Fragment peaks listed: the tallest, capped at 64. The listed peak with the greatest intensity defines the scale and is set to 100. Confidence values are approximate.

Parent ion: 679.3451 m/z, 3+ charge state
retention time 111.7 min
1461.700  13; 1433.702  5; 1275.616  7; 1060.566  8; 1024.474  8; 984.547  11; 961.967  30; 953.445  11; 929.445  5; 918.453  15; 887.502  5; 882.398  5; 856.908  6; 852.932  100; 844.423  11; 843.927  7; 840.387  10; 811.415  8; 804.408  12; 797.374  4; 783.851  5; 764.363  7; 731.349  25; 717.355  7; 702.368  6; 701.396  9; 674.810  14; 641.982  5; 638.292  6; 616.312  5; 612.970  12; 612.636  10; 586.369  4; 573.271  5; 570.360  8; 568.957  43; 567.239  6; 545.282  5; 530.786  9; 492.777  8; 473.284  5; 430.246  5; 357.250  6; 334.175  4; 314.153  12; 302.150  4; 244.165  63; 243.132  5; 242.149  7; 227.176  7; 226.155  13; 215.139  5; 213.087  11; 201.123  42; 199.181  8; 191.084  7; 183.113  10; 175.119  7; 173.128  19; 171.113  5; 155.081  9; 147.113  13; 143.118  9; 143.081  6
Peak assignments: 147.113 -> y1 +K; 244.165 -> y2 +P; 357.250 -> y3 +L; 570.360 -> y5 +VN; 545.282 -> y10 2+; 1275.616 -> y12 +GE; 804.408 -> y15 2+ +GFK; 852.932 -> y16 2+ +P; 568.957 -> y16 3+; 918.453 -> y17 2+ +M; 612.636 -> y17 3+; 961.967 -> y18 2+ +S; 201.123 -> b2 +IS; 840.387 -> b16 2+; 226.155 -> y2-H2O; 843.927 -> y16-H2O 2+; 844.423 -> y16-NH3 2+; 953.445 -> y18-NH3 2+; 183.113 -> b2-H2O; 314.153 -> b3-H2O; 173.128 -> a2; 155.081 -> internal PG; 302.150 -> internal PGF; 430.246 -> internal PGFK; 616.312 -> internal PGFKGE; 612.970 -> y17 3+ isotope
Best match: ISMPGFKGEGPEVDVNLPK + a sodium ion in place of a proton (+21.982 Da) (site open)
Conf.: 0.90
From protein: Neuroblast differentiation-associated protein AHNAK (AHNAK, Q09666)
Protein's organism: Homo sapiens
Observed mass: 2035.013 Da

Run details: The study's record names Homo sapiens and Mus musculus. The protease used was trypsin. Acquisition instrument: Q Exactive.